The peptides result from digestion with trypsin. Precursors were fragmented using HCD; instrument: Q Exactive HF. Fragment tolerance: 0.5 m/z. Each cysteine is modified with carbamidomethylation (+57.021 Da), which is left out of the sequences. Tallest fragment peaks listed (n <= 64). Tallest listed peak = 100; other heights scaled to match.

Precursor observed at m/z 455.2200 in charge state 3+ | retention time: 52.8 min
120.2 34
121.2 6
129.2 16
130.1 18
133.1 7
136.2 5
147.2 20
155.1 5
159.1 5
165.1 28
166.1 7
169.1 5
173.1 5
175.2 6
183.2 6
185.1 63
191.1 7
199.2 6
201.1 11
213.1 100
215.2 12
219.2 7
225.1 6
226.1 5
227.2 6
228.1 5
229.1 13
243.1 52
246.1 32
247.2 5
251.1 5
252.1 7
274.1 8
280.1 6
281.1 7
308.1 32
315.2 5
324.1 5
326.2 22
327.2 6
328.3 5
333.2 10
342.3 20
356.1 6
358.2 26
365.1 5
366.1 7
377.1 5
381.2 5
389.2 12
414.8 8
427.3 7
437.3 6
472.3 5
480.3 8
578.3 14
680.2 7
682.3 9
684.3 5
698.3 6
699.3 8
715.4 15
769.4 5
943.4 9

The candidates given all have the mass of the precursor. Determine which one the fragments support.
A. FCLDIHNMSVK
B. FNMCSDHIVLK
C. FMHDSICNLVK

The answer is A. b and y ions with a match: 10 for A, 3 for B and 3 for C.

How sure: 99%
Peak labels: 147.2 y1 | 246.1 y2 | 333.2 y3 | 578.3 y5 | 715.4 y6 | 358.2 y6++ | 414.8 y7++ | 943.4 y8 | 472.3 y8++ | 308.1 b2 | 130.1 y1-NH3 | 229.1 y2-NH3 | 698.3 y6-NH3 | 280.1 a2 | 120.2 Imm-F